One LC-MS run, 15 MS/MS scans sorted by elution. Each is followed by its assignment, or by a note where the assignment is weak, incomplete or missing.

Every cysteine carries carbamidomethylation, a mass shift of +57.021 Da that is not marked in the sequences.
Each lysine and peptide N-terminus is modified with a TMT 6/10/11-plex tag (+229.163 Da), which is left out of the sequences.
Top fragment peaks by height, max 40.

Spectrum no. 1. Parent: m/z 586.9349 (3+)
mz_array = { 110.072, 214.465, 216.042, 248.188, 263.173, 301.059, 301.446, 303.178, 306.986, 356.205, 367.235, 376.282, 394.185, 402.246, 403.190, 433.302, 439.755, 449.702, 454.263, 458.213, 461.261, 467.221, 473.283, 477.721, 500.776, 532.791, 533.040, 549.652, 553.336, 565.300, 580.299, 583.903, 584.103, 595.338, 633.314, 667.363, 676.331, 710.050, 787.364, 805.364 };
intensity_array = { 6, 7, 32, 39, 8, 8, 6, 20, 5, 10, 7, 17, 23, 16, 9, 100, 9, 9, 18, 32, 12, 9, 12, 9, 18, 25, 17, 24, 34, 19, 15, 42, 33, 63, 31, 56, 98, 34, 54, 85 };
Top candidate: HSVTGY(ph)GDCAVGAR
Confidence: almost certain
Modified residues: phosphorylation on Y6
Formula: C67[13C]4H113N21[15N]O26PS
From protein: LIM domain-containing protein ajuba (AJUBA, Q96IF1)
Measured neutral mass: 1757.783 Da
Annotation:
* 110.07 = imm. H
* 216.04 = imm. Y(ph)
* 303.18 = y3
* 356.21 = b5(2+)
* 367.24 = b1
* 394.19 = y8-H2O(2+)
* 402.25 = y4
* 403.19 = y8(2+)
* 454.26 = b2
* 473.28 = y5
* 477.72 = b6(2+)
* 553.34 = b3
* 633.31 = y6
* 787.36 = y8-H2O
* 805.36 = y8

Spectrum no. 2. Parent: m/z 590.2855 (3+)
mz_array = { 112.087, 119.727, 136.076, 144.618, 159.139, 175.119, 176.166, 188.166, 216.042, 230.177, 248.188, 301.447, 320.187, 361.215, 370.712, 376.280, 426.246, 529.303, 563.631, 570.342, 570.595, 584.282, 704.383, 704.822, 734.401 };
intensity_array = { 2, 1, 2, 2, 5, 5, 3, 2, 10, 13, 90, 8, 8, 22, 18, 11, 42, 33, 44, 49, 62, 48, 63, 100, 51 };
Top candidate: MPAY(ph)QETGRPGPR
Confidence: highly likely
Modified residues: phosphorylation on Y4
Formula: C70[13C]4H119N21[15N]O24PS
From protein: Partitioning defective 3 homolog B (PARD3B, Q8TEW8)
Measured neutral mass: 1767.835 Da
Annotation:
* 112.09 = imm. R-NH3
* 136.08 = imm. Y
* 175.12 = y1
* 216.04 = imm. Y(ph)
* 320.19 = y6(2+)
* 361.22 = b1
* 370.71 = y7(2+)
* 426.25 = y4
* 529.30 = b3
* 584.28 = p-H2O(3+)
* 704.82 = y12(2+)

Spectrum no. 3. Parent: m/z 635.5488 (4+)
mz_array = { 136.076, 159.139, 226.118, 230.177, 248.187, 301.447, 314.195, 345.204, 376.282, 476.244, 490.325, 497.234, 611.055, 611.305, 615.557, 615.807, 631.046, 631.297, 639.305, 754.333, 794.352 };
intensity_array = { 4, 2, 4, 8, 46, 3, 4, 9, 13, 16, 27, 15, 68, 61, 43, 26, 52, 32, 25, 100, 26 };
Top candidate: DMYDKEY(ph)Y(ph)SVHNK
Confidence: about even
Other possibilities: DMYDKEYY(ph)S(ph)VHNK (less likely); DMYDKEY(ph)YS(ph)VHNK (less likely)
Positional isomers that this scan does not fully resolve.
From protein: Hepatocyte growth factor receptor (MET, P08581)
Measured neutral mass: 2538.166 Da
Annotation for the first candidate:
* 136.08 = imm. Y
* 314.20 = y3(2+)
* 345.20 = b1
* 376.28 = y1
* 476.24 = b2
* 490.33 = y2
* 611.06 = p-H3PO4(4+)
* 611.31 = a3
* 631.05 = p-H2O(4+)
* 631.30 = p-NH3(4+)
* 639.31 = b3
* 754.33 = b4

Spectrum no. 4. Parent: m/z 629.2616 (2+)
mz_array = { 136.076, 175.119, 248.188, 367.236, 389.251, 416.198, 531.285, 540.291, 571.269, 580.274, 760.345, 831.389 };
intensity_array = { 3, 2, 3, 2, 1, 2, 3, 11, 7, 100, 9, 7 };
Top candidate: DY(ph)NS(ph)LTR
Confidence: highly likely
Modified residues: phosphorylation on Y2 and phosphorylation on S4
Formula: C44[13C]4H79N12[15N]O22P2
From protein: Integrin beta-4 (ITGB4, P16144)
Measured neutral mass: 1256.509 Da
Annotation:
* 136.08 = imm. Y
* 175.12 = y1
* 389.25 = y3
* 580.27 = p-H3PO4(2+)

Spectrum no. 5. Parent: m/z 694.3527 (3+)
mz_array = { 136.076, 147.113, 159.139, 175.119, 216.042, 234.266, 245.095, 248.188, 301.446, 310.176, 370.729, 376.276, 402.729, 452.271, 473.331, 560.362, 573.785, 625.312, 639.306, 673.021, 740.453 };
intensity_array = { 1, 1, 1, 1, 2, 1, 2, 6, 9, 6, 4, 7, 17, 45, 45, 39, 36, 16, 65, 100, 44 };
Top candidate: KGSGDY(ph)MPM(ox)SPK
Confidence: almost certain
Modified residues: phosphorylation on Y6 and oxidation on M9
Formula: C79[13C]12H149N17[15N]3O28PS2
From protein: Insulin receptor substrate 1 (IRS1, P35568)
Measured neutral mass: 2080.036 Da
Annotation:
* 136.08 = imm. Y
* 216.04 = imm. Y(ph)
* 245.10 = internal PM(ox)
* 370.73 = y5-CH4SO(2+)
* 376.28 = y1
* 402.73 = y5(2+)
* 452.27 = b5(2+)
* 473.33 = y2
* 560.36 = y3
* 573.79 = b6(2+)
* 639.31 = b7(2+)
* 673.02 = p-CH4SO(3+)
* 740.45 = y5-CH4SO

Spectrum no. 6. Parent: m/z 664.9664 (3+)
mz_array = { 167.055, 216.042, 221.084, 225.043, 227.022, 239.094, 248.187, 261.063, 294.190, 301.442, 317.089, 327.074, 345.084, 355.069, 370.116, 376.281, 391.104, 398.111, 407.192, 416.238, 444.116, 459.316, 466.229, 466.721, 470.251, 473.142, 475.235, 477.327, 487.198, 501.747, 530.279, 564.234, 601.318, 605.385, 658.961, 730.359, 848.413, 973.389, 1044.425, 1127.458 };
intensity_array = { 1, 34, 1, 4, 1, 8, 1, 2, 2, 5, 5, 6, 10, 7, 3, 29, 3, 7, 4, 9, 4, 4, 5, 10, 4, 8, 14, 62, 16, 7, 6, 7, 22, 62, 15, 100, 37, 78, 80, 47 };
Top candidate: ADGGAEY(ph)ATY(ph)QTK
Confidence: almost certain
Modified residues: phosphorylation on Y7 and phosphorylation on Y10
Formula: C75[13C]8H129N17[15N]2O33P2
Measured neutral mass: 1991.877 Da
Annotation:
* 216.04 = imm. Y(ph)
* 294.19 = y3-H2O(2+)
* 317.09 = internal TY(ph)-CO
* 327.07 = internal TY(ph)-H2O
* 345.08 = internal TY(ph)
* 376.28 = y1
* 416.24 = b2
* 444.12 = internal AEY(ph)
* 459.32 = y2-H2O
* 466.23 = y5-H2O(2+)
* 466.72 = y5-NH3(2+)
* 473.14 = internal TY(ph)Q
* 475.24 = y5(2+)
* 477.33 = y2
* 501.75 = y6-H2O(2+)
* 530.28 = b4
* 601.32 = b5
* 605.39 = y3
* 658.96 = p-H2O(3+)
* 730.36 = b6
* 848.41 = y4
* 973.39 = b7
* 1044.43 = b8
* 1127.46 = b9-H2O

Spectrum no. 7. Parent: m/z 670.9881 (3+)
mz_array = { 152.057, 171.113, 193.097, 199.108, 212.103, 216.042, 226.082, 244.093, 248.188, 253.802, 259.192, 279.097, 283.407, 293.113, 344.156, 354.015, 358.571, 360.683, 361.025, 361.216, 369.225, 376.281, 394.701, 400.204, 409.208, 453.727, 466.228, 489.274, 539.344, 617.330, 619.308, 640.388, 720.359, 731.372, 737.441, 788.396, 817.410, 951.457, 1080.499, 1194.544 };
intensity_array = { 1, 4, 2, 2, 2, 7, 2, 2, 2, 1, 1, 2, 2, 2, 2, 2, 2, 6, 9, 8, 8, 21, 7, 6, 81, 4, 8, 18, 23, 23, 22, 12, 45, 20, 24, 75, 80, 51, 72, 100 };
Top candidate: MQQNGYENPTY(ph)K
Confidence: almost certain
Modified residues: phosphorylation on Y11
Formula: C79[13C]8H134N19[15N]2O29PS
From protein: Amyloid-beta precursor protein (APP, P05067)
Measured neutral mass: 2009.942 Da
Annotation:
* 171.11 = internal PT-CO
* 199.11 = internal PT
* 212.10 = internal NP
* 216.04 = imm. Y(ph)
* 226.08 = internal EN-H2O
* 244.09 = internal EN
* 293.11 = internal YE
* 360.68 = y3(2+)
* 361.22 = b1
* 376.28 = y1
* 400.20 = y4-H2O(2+)
* 409.21 = y4(2+)
* 466.23 = y5(2+)
* 489.27 = b2
* 617.33 = b3
* 619.31 = y2
* 720.36 = y3
* 731.37 = b4
* 788.40 = b5
* 817.41 = y4
* 951.46 = b6
* 1080.50 = b7
* 1194.54 = b8

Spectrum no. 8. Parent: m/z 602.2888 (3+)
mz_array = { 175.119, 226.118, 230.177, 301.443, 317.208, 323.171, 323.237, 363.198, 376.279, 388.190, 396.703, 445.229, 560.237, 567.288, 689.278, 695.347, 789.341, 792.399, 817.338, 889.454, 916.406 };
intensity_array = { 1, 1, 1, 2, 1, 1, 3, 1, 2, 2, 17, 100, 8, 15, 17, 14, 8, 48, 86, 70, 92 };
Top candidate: SY(ph)EQVPPQGFTSR
Confidence: almost certain
Modified residues: phosphorylation on Y2
Formula: C74[13C]4H119N19[15N]O27P
From protein: Tight junction protein 1 (TJP1, Q07157)
Measured neutral mass: 1803.845 Da
Annotation:
* 175.12 = y1
* 226.12 = internal PQ
* 323.17 = internal PPQ
* 363.20 = y3
* 388.19 = y7-NH3(2+)
* 396.70 = y7(2+)
* 445.23 = y8(2+)
* 560.24 = b2
* 567.29 = y5
* 689.28 = b3
* 695.35 = y6
* 789.34 = a4
* 792.40 = y7
* 817.34 = b4
* 889.45 = y8
* 916.41 = b5

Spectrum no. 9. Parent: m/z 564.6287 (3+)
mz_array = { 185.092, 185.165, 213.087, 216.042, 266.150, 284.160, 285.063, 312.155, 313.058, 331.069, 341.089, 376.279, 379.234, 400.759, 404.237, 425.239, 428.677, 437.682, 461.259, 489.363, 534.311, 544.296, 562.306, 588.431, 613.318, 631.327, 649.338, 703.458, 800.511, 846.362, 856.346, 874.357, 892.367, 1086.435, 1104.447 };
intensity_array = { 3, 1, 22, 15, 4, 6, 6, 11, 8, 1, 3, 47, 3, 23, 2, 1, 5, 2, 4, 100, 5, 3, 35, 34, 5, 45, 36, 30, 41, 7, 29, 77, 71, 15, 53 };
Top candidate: SSGTSY(ph)PDVLK
Confidence: almost certain
Modified residues: phosphorylation on Y6
Formula: C66[13C]8H121N14[15N]2O26P
From protein: Serine protease 1 (PRSS1, P00760)
Measured neutral mass: 1690.864 Da
Annotation:
* 185.09 = internal PD-CO
* 213.09 = internal PD
* 216.04 = imm. Y(ph)
* 312.16 = internal PDV
* 313.06 = internal SY(ph)-H2O
* 331.07 = internal SY(ph)
* 341.09 = internal Y(ph)P
* 376.28 = y1
* 400.76 = y5(2+)
* 404.24 = b2
* 425.24 = internal PDVL
* 461.26 = b3
* 489.36 = y2
* 534.31 = a4
* 544.30 = b4-H2O
* 562.31 = b4
* 588.43 = y3
* 631.33 = b5-H2O
* 649.34 = b5
* 703.46 = y4
* 800.51 = y5
* 874.36 = b6-H2O
* 892.37 = b6
* 1086.44 = b8-H2O
* 1104.45 = b8

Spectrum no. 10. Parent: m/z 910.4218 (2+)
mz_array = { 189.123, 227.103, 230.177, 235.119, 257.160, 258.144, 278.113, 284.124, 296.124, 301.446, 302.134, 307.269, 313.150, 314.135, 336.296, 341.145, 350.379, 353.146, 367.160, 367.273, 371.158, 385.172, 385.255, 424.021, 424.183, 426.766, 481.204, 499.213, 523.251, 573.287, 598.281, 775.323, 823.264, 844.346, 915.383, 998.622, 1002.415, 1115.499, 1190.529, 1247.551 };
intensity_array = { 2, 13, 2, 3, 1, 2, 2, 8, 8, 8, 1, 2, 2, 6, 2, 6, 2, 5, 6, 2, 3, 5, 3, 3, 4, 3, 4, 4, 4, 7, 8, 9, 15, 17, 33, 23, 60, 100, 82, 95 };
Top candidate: Y(ph)ASGSSASLGGPESAVA
Confidence: highly likely
Modified residues: phosphorylation on Y1
Formula: C71[13C]4H120N18[15N]O31P
From protein: Plectin (PLEC, Q15149)
Measured neutral mass: 1818.829 Da
Annotation:
* 189.12 = y2
* 227.10 = internal PE
* 258.14 = internal SLG
* 284.12 = internal GPE
* 296.12 = internal PES-H2O
* 314.14 = internal PES
* 341.15 = internal GGPE
* 371.16 = internal GPES
* 385.17 = internal PESA
* 573.29 = y6
* 775.32 = b5
* 844.35 = b6-H2O
* 915.38 = b7-H2O
* 1002.42 = b8-H2O
* 1115.50 = b9-H2O
* 1190.53 = b10
* 1247.55 = b11

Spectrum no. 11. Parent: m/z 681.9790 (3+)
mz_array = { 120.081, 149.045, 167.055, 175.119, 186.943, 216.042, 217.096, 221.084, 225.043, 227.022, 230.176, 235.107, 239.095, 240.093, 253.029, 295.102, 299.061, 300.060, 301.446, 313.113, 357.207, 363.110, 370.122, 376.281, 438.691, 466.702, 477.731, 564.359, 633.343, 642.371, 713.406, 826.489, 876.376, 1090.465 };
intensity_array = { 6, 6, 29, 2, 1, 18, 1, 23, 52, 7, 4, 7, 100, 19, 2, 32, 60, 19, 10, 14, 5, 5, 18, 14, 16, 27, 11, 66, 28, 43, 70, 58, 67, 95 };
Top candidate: STTNY(ph)VDFY(ph)STK
Confidence: highly likely
Modified residues: phosphorylation on Y5 and phosphorylation on Y9
Formula: C80[13C]8H134N16[15N]2O33P2
From protein: Plakophilin-4 (PKP4, Q99569)
Measured neutral mass: 2042.915 Da
Annotation:
* 120.08 = imm. F
* 216.04 = imm. Y(ph)
* 376.28 = y1
* 477.73 = y5(2+)
* 564.36 = y3
* 633.34 = b4
* 876.38 = b5
* 1090.47 = b7

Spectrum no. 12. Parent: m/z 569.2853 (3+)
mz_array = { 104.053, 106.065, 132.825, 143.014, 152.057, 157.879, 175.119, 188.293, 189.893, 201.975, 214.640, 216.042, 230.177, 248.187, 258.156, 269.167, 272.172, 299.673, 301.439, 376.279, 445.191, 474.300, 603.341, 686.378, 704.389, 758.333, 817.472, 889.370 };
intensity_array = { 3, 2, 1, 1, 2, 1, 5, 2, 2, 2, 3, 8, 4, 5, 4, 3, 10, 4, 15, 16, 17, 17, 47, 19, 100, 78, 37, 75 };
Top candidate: LMETLMY(ph)SRPR
Confidence: almost certain
Modified residues: phosphorylation on Y7
Formula: C68[13C]4H122N18[15N]O22PS2
From protein: SLIT and NTRK-like protein 6 (SLITRK6, Q9H5Y7)
Measured neutral mass: 1704.834 Da
Annotation:
* 104.05 = imm. M
* 175.12 = y1
* 214.64 = y3(2+)
* 216.04 = imm. Y(ph)
* 258.16 = y4(2+)
* 272.17 = y2
* 445.19 = y6(2+)
* 474.30 = b2
* 603.34 = b3
* 686.38 = b4-H2O
* 704.39 = b4
* 758.33 = y5
* 817.47 = b5
* 889.37 = y6

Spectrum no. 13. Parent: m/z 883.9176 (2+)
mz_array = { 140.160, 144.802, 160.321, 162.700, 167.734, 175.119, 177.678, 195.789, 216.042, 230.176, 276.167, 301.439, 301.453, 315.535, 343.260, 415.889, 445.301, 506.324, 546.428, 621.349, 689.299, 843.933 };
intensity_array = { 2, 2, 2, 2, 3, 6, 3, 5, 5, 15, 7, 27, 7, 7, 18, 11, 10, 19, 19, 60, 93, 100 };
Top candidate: LYDLDNDGY(ph)ITR
Confidence: almost certain
Modified residues: phosphorylation on Y9
Formula: C72[13C]4H117N17[15N]O28P
From protein: Neuronal calcium sensor 1 (NCS1, P62166)
Measured neutral mass: 1765.821 Da
Annotation:
* 175.12 = y1
* 216.04 = imm. Y(ph)
* 276.17 = y2
* 343.26 = b1
* 506.32 = b2
* 621.35 = b3
* 689.30 = y5

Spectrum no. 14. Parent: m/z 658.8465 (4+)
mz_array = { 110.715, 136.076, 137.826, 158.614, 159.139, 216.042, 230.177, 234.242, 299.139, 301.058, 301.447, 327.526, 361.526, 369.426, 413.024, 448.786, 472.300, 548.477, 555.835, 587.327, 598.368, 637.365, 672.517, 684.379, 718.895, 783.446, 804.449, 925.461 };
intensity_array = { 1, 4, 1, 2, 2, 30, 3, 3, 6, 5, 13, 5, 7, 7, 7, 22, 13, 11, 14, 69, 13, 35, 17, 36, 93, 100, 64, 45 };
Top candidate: IEDPVY(ph)GIYYVDHINRK
Confidence: highly likely
Other possibilities: IEDPVYGIY(ph)YVDHINRK (less likely)
Positional isomers that this scan does not fully resolve.
Modified residues: phosphorylation on Y6
Formula: C113[13C]8H185N26[15N]2O35P
From protein: Membrane-associated guanylate kinase, WW and PDZ domain-containing protein 1 (MAGI1, Q96QZ7)
Measured neutral mass: 2631.357 Da
Annotation for the first candidate:
* 136.08 = imm. Y
* 216.04 = imm. Y(ph)
* 301.06 = internal Y(ph)G
* 448.79 = y5(2+)
* 472.30 = b2
* 555.84 = y7(2+)
* 587.33 = b3
* 637.37 = y8(2+)
* 684.38 = b4
* 718.90 = y9(2+)
* 783.45 = b5
* 925.46 = y12(2+)

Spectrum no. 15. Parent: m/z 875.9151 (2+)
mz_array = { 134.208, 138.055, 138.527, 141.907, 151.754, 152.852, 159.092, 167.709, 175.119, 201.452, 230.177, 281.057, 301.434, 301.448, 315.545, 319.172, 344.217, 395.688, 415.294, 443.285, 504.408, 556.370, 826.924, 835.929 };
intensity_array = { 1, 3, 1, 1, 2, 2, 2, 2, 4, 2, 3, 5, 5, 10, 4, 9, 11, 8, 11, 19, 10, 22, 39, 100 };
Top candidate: NVLSQY(ph)WTMGSR
Confidence: more likely than not
Other possibilities: NVLS(ph)QYWTMGSR (less likely); NVLSQYWT(ph)MGSR (less likely)
Positional isomers that this scan does not fully resolve.
From protein: Tyrosine-protein phosphatase non-receptor type 3 (PTPN3, P26045)
Measured neutral mass: 1749.816 Da
Annotation for the first candidate:
* 159.09 = imm. W
* 175.12 = y1
* 319.17 = y3
* 344.22 = b1
* 415.29 = a2
* 443.29 = b2
* 556.37 = b3
* 826.92 = p-H3PO4(2+)

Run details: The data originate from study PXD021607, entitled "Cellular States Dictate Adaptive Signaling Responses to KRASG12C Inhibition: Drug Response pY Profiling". Species sampled: Homo sapiens. Cells lysed in denaturing buffer, reduced/alkylated, trypsin digested, desalted; anti-phosphotyrosine (pY-1000) immunoprecipitation, TMT labelling, IMAC enrichment; nanoLC-MS/MS on Q Exactive HF-X with TMT quantification. The protease used was trypsin.